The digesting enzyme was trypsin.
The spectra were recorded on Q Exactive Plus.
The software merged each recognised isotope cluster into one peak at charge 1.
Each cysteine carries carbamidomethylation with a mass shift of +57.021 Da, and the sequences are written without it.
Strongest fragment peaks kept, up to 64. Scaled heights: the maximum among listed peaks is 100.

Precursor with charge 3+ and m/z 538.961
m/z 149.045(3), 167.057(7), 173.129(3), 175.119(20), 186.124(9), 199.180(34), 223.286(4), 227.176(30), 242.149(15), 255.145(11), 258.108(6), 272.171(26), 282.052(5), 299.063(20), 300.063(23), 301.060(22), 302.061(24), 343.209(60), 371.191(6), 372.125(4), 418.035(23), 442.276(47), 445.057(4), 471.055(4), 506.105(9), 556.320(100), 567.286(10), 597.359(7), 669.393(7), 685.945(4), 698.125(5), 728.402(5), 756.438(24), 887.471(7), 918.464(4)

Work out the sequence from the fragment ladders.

The uncharged mass of the precursor at m/z 538.961 (3+) is 1613.861 Da.

From a start of water plus a proton (19.018), the y ions read from the C-terminal end:
y1 175.119: +156.101 = R
y2 272.171: +97.052 = P
y3 343.209: +71.038 = A
y4 442.276: +99.067 = V
y5 556.320: +114.044 = N
y7 756.438: +200.118 = a gap consistent with L/I + S, or T + V
y8 887.471: +131.033 = M
From the final y ion to the whole peptide (MH+): 727.40 = a stretch that the mass alone does not identify

From a start of one proton (1.007), the b ions read from the N-terminal end:
b2 227.176: +226.169 = a gap consistent with L/I + L/I
b ion 597.359: +370.183 = a stretch that the mass alone does not identify
b ion 728.402: +131.043 = M

The steps fix {226.169}{370.183}MM{200.118}NVAPR, where a mass stands for residues that they leave open.

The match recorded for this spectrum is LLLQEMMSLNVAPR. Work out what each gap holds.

226.169: LL, 226.168 by calculation
370.183: LQE, 370.185 by calculation
200.118: SL, 200.116 by calculation
The peptide's calculated mass is 1613.863 Da.

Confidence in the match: 99%
Fragment annotation: y1 175.119 | a2 199.180 | b2 227.176 | int. LQ 242.149 | y2-NH3 255.145 | int. QE 258.108 | y2 272.171 | y3 343.209 | int. LQE 371.191 | y4 442.276 | y5 556.320 | b5 597.359 | b6 728.402 | y7 756.438 | y8 887.471